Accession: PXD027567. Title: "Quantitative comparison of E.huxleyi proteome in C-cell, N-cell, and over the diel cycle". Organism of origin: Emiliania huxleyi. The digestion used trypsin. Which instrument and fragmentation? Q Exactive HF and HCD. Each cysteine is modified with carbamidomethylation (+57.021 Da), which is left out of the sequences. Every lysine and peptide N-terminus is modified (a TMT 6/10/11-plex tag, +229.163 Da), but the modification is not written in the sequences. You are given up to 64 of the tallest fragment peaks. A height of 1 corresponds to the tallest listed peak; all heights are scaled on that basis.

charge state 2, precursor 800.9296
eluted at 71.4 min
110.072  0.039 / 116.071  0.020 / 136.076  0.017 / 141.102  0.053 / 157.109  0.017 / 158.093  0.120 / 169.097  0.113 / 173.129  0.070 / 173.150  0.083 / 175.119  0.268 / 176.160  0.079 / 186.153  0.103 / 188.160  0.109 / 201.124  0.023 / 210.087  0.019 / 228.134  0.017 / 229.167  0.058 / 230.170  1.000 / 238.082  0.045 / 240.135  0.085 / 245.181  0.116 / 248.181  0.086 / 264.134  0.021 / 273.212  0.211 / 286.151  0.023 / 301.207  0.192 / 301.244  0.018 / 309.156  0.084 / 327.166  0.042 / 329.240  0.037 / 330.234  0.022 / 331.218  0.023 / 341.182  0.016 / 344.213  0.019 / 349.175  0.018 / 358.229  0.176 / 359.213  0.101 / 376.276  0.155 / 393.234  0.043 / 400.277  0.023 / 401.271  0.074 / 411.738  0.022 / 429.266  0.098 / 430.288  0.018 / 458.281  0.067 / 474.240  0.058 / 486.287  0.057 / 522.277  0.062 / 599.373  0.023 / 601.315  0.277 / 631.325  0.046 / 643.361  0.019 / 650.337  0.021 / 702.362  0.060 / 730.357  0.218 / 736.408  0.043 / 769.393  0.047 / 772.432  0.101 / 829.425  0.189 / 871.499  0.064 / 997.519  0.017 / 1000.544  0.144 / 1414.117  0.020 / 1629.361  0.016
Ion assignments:
141.10	int. PA-CO
157.11	y1-H2O
158.09	y1-NH3
169.10	int. PA
173.13	int. SL-CO
175.12	y1
201.12	int. SL
230.17	cleaved tag
240.14	int. PAA
273.21	a1
301.21	b1
327.17	int. PAAS
330.23	a2
358.23	b2
401.27	a3
429.27	b3
486.29	b4
601.32	b5
702.36	a6
730.36	b6
772.43	y8
829.43	b7
871.50	y9
997.52	b9
1000.54	y10
Ranking: {"AGAGDEVPAASASLR": 0.99}
Calculated mass: 1599.8419 Da
Precursor mass error: +1.7 ppm
Share of listed intensity explained: 67%
Backbone bonds with an ion: 9 of 14
Order not shown by the fragments: P8-A9, A10-L14